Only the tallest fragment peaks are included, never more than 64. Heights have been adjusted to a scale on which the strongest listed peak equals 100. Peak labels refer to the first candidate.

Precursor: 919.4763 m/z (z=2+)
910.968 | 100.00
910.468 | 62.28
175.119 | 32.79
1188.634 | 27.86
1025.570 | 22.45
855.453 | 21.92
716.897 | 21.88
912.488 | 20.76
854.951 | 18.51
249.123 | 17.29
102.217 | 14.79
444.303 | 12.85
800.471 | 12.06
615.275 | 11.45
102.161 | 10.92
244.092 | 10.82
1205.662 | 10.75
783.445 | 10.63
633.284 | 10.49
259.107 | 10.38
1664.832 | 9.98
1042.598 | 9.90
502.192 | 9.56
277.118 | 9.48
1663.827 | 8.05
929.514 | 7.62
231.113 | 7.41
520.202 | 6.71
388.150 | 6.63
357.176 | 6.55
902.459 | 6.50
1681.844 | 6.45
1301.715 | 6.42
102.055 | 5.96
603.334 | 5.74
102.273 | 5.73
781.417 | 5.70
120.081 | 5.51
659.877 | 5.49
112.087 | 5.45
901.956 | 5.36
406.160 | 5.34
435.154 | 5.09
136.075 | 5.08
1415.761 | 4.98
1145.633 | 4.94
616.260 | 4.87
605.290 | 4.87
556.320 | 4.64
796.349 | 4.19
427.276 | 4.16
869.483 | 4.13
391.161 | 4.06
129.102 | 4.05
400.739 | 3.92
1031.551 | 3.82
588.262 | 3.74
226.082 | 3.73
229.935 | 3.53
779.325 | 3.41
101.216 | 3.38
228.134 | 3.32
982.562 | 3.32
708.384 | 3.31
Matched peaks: 175.12 is y(1) | 444.30 is y(3) | 800.47 is y(6) | 929.51 is y(7) | 1042.60 is y(8) | 1205.66 is y(9) | 603.33 is y(9) 2+ | 659.88 is y(10) 2+ | 716.90 is y(11) 2+ | 781.42 is y(12) 2+ | 854.95 is y(13) 2+ | 277.12 is b(2) | 406.16 is b(3) | 520.20 is b(4) | 633.28 is b(5) | 796.35 is b(6) | 1663.83 is b(13) | 427.28 is y(3)-NH3 | 556.32 is y(4)-NH3 | 783.45 is y(6)-NH3 | 912.49 is y(7)-NH3 | 1025.57 is y(8)-NH3 | 1188.63 is y(9)-NH3 | 1301.72 is y(10)-NH3 | 1415.76 is y(11)-NH3 | 708.38 is y(11)-NH3 2+ | 259.11 is b(2)-H2O | 388.15 is b(3)-H2O | 502.19 is b(4)-H2O | 615.28 is b(5)-H2O | 616.26 is b(5)-NH3 | 779.33 is b(6)-NH3 | 102.06 is a(1) | 249.12 is a(2) | 605.29 is a(5) | 910.47 is precursor-H2O 2+ | 910.97 is precursor-NH3 2+ | 226.08 is internal EN-H2O | 228.13 is internal NL | 244.09 is internal EN | 357.18 is internal ENL | 391.16 is internal FEN | 112.09 is imm R-NH3 | 120.08 is imm F | 136.08 is imm Y | 855.45 is y(13) 2+ 13C | 1664.83 is b(13) 13C
Peptide call: EFENLYIENLELRR
ID confidence: 99%
PTMs: none | Calculated mass: 1836.9370 Da | Precursor mass error: +0.6 ppm | Matched intensity: 86% | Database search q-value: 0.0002 | Source protein: WD repeat-containing protein 37 (WDR37, Q9Y2I8) | Residues: 68-81 | Species: Homo sapiens | Residues whose order the peaks leave open: N9-E11, L12-R13

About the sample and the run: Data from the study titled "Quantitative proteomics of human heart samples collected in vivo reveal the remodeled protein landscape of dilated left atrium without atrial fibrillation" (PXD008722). The sample derives from Homo sapiens. Sample conditions: material: right atrium biopsy; clinical group: mitral valve regurgitation; fraction: 3. Protease: trypsin. Which instrument and fragmentation? Q Exactive and HCD.